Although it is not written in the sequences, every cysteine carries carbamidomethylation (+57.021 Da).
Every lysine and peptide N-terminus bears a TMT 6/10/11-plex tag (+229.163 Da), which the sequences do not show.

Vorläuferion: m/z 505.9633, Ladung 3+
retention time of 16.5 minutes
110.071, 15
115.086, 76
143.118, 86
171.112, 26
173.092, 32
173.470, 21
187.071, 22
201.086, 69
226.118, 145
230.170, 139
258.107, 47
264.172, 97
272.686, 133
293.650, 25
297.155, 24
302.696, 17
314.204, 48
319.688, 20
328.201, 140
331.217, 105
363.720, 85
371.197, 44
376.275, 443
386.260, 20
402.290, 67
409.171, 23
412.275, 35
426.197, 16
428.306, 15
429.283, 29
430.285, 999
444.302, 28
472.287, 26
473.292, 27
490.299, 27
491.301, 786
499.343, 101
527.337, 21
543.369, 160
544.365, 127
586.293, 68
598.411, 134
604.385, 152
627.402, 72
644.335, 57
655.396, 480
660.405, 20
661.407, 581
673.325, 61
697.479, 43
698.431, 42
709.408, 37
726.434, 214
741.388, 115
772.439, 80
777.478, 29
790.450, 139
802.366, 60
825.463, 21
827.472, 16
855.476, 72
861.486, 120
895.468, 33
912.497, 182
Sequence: TVPQAEGLDK
Confidence: near certain, 99%
Calculated monoisotopic mass: 1514.8710 Da; Precursor error: -1.9 ppm; Cleavages seen: 9 of 9; Taxon: Chaetomium thermophilum; Measured neutral mass: 1514.868 Da; Order taken from the database: none
Identified fragments: int GL-28 (143.118) | int GL (171.112) | int AE-28 (173.092) | int EG (187.071) | int AE (201.086) | int PQ (226.118) | tag ion (230.170) | int AEG (258.107) | int PQA (297.155) | y3^2+ (302.696) | b1 (331.217) | y1 (376.275) | a2 (402.290) | b2-18 (412.275) | int PQAE (426.197) | b2 (430.285) | y2-18 (473.292) | y2 (491.301) | a3 (499.343) | b3 (527.337) | y3 (604.385) | a4 (627.402) | b4 (655.396) | y4 (661.407) | b5-17 (709.408) | b5 (726.434) | y5-18 (772.439) | y5 (790.450) | b6 (855.476) | y6 (861.486) | b7-17 (895.468) | b7 (912.497)

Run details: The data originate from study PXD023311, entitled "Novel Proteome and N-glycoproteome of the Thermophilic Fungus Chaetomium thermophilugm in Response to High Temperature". Biological source: Thermochaetoides thermophila. The proteins had been digested by trypsin. Acquired on Q Exactive Plus with HCD.